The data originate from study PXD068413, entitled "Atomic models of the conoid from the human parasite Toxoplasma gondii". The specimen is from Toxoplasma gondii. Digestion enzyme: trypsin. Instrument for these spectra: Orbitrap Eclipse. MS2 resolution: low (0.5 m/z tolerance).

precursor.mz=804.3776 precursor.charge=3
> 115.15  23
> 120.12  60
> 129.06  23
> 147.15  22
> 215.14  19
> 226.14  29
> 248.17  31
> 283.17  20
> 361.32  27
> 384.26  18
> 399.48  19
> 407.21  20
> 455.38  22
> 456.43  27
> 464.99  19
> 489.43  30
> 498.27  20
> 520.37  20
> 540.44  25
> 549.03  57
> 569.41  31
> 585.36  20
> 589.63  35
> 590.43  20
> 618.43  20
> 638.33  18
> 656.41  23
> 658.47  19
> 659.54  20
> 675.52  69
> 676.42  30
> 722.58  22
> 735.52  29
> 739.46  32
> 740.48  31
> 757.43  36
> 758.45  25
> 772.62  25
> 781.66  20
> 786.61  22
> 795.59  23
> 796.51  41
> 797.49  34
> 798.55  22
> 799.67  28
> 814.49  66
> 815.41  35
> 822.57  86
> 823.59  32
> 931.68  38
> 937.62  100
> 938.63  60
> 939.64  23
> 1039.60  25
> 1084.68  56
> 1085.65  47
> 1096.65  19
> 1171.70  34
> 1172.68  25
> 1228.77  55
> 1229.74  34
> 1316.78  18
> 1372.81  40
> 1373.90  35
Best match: APTGQNSTGPQGSGSFDFGEQLTK - 95%
PTMs: none
Elemental formula: C102H155N29O39
Precursor mass error: +3.0 ppm
Share of listed intensity explained: 70%
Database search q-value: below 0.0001
Taxon: Toxoplasma gondii
Stretches of unproven order: A1-Q5
Ion assignments:
  120.12 immonium F
  147.15 y1
  248.17 y2
  361.32 y3
  455.38 b5
  456.43 b10^2+
  489.43 y4
  520.37 b11^2+
  549.03 b12^2+
  569.41 b6
  618.43 y5
  638.33 b7-H2O
  656.41 b7
  658.47 y12^2+ or y6-NH3
  675.52 y6
  676.42 y6 isotope
  739.46 b8-H2O
  757.43 b8
  786.61 b17-H2O^2+
  795.59 b17^2+
  796.51 b9-H2O
  799.67 y15^2+
  814.49 b9
  815.41 b9 isotope
  822.57 y7
  823.59 y7 isotope
  937.62 y8
  938.63 y8 isotope
  1039.60 b11
  1084.68 y9
  1085.65 y9 isotope
  1096.65 b12
  1171.70 y10
  1172.68 y10 isotope
  1228.77 y11
  1229.74 y11 isotope
  1372.81 y13
  1373.90 y13 isotope